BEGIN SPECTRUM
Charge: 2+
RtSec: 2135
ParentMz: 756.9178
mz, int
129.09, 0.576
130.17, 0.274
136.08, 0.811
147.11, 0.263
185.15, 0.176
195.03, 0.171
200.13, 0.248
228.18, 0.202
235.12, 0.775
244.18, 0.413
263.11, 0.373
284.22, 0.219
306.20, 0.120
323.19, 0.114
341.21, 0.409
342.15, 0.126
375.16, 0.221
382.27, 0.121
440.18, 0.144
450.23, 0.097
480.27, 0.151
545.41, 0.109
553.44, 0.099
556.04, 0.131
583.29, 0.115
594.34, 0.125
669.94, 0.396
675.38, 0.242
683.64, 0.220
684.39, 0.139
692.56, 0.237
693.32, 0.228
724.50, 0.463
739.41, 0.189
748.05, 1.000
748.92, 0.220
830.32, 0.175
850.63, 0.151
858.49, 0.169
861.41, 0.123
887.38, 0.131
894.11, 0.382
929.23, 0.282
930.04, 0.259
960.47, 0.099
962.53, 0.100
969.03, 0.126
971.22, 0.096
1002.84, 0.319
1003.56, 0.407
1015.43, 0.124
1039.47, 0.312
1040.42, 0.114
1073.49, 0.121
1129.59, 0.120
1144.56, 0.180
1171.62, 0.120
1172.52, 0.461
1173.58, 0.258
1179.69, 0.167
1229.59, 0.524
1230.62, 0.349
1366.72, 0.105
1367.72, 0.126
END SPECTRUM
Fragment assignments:
129.09  y1-18
147.11  y1
284.22  y2
306.20  a3
323.19  y3-18
341.21  y3
440.18  y4
553.44  y5
675.38  b6
748.05  p-18^2
960.47  b8
1073.49  b9
1172.52  b10
1173.58  b10 13C
1179.69  y10
1229.59  b11
1230.62  b11 13C
1366.72  b12
Matches:
- YGINNIRELVGHK	secure, 99%
Elemental formula: C67H109N21O19
Theoretical neutral mass: 1511.8209 Da
Share of listed intensity explained: 33%
Cleavages seen: 7 of 12
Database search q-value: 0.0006
Protein match: Phenylalanine--tRNA ligase alpha subunit (Farsa, Q8C0C7)
Residues the ladder does not order: Y1-I3, N4-I6, R7-E8

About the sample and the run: The sample was sourced from Mus musculus. The sample: strain: Swiss; material: embryonic cerebral cortex lysate; time: embryonic day 13.5; extract: Strep-Tactin pull-down, on-bead tryptic digest. The proteins underwent trypsin digestion. Data were collected with HCD fragmentation on Orbitrap Fusion. The fragment scans are low resolution (about ±0.5 m/z).